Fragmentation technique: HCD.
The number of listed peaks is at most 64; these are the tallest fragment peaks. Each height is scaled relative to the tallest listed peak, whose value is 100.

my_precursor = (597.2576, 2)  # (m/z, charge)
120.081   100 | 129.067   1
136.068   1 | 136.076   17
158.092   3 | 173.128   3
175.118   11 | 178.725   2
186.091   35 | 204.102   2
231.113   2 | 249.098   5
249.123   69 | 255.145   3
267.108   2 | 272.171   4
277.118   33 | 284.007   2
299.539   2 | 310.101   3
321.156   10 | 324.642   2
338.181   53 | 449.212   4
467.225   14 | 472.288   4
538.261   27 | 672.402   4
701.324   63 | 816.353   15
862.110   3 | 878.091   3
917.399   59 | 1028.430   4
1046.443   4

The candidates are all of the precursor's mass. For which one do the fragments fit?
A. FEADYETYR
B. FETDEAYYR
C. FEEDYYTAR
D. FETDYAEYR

D, FETDYAEYR.

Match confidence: secure, 99%
Annotated peaks:
- 120.081: imm(F)
- 249.123: a2
- 701.324: y5
- 917.399: y7
- 338.181: y2
- 277.118: b2
- 538.261: y4
- 136.076: imm(Y)
- 816.353: y6
- 467.225: y3
- 175.118: y1
- 321.156: y2-17
- 1028.430: y8-18
- 1046.443: y8
- 449.212: y3-18
- 158.092: y1-17